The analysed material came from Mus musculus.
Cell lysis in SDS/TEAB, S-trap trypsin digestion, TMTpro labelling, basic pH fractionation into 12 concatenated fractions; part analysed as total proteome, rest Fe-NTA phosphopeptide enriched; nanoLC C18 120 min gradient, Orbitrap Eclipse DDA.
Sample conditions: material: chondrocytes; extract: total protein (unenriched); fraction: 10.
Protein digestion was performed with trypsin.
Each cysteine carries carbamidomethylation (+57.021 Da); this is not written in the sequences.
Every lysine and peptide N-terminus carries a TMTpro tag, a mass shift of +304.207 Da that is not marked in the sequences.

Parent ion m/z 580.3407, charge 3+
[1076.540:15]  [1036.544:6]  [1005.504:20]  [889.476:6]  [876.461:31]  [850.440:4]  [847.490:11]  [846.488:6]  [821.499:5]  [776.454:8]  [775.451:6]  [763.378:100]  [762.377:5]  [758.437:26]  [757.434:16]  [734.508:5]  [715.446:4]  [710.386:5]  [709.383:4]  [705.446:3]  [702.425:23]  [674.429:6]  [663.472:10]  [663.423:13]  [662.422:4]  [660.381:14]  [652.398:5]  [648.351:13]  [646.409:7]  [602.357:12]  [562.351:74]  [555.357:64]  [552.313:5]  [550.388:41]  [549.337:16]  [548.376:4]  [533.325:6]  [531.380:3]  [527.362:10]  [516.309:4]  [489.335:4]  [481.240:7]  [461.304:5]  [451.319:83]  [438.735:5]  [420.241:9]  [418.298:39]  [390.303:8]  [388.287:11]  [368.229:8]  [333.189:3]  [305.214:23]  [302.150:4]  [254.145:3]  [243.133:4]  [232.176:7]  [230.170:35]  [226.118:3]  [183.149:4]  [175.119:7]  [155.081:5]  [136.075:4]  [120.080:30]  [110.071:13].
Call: DLDDLEALVK, confident, 99%
Modified residues: only the fixed ones | Calculated monoisotopic mass: 1738.0010 Da | Precursor error: -0.4 ppm | Protein: Pre-mRNA-processing factor 40 homolog B (Prpf40b, Q80W14) | Protein positions: 166-175 | Measured neutral mass: 1738.000 Da
Peak annotations: intact tag 305.214 | b1 420.241 | y1 451.319 | b2 533.325 | y2 550.388 | b3 648.351 | y3 663.472 | y4 734.508 | b4 763.378 | b5 876.461 | b6 1005.504 | b7 1076.540